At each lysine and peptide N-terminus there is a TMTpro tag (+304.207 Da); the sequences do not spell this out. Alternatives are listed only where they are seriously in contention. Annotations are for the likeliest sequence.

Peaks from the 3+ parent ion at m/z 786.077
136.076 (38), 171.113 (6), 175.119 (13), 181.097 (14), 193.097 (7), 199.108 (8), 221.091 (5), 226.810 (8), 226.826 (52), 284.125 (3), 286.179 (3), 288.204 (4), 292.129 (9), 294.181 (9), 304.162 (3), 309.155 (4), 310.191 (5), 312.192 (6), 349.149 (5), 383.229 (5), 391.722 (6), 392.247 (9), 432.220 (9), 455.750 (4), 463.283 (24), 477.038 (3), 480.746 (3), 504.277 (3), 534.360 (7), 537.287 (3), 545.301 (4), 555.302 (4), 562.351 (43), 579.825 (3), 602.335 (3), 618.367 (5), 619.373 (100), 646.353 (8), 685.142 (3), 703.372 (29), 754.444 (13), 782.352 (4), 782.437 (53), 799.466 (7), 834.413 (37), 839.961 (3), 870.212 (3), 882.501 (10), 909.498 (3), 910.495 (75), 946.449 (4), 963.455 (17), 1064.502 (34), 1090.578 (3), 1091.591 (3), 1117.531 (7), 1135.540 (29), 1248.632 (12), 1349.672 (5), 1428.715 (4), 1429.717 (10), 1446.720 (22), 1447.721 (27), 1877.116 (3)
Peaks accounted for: 136.076: imm(Y), 171.113: int(AV), 175.119: y1, 181.097: int(PT-H2O), 193.097: int(GY-CO), 199.108: int(PT), 221.091: int(GY), 292.129: int(YQ), 294.181: int(PTL-H2O), 304.162: y2, 312.192: int(PTL), 349.149: int(GYQ), 383.229: int(PTLA), 392.247: b1, 432.220: y3, 463.283: b2, 534.360: a3, 545.301: y4, 562.351: b3, 619.373: b4, 646.353: y5, 703.372: y6, 754.444: a5, 782.437: b5, 834.413: y7, 882.501: a6, 910.495: b6, 963.455: y8, 1064.502: y9, 1090.578: b8-H2O, 1091.591: b8-H2O iso1, 1117.531: y10-H2O, 1135.540: y10, 1248.632: y11, 1349.672: y12, 1428.715: y13-H2O, 1446.720: y13, 1447.721: y13 iso1
Peptide call: SAVGYQPTLATEMGTLQER (99%)
Monoisotopic mass: 2355.2065 Da; Backbone bonds with an ion: 18 of 18; Protein match: ATP synthase subunit beta (atpD, Q6MGM7); Protein positions: 270-288; Neutral mass: 2355.209 Da; Residues whose order the peaks leave open: none

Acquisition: Proteins were cut into peptides with trypsin. The mass spectrometer used for acquisition was Orbitrap Fusion Lumos.